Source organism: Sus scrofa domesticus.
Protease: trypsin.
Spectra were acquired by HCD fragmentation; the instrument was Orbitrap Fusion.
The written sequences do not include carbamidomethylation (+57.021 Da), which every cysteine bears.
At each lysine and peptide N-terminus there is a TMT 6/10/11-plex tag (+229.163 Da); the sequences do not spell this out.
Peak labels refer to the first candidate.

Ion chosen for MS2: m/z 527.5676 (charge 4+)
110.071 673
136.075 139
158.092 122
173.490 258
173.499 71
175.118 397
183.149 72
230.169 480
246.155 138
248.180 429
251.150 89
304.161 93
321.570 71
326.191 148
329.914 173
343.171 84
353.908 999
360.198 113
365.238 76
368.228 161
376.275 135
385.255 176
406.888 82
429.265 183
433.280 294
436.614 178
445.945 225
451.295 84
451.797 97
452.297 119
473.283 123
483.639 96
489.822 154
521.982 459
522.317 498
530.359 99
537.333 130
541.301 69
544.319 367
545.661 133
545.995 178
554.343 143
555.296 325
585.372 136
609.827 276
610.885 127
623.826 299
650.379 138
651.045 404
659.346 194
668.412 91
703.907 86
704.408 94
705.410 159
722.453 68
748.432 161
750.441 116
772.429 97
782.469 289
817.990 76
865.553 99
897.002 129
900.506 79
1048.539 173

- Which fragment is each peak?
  [(175.118, "y1"), (246.155, "y2"), (360.198, "y3"), (473.283, "y4"), (544.319, "y5"), (659.346, "y6"), (772.429, "y7"), (1048.539, "y9"), (530.359, "b3++"), (353.908, "b3+++"), (668.412, "b5++"), (445.945, "b5+++"), (483.639, "b6+++"), (782.469, "b7++"), (521.982, "b7+++"), (817.990, "b8++"), (545.661, "b8+++"), (158.092, "y1-NH3"), (343.171, "y3-NH3"), (230.169, "whole tag"), (522.317, "b7+++ iso1"), (545.995, "b8+++ iso1")]

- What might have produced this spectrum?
  KKDFELN[Deamidated]ALNAR
Estimated probability: 99%
Other candidates: none in contention

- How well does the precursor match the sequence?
  The calculated value is m/z 527.5674, and the resulting error is +0.3 ppm.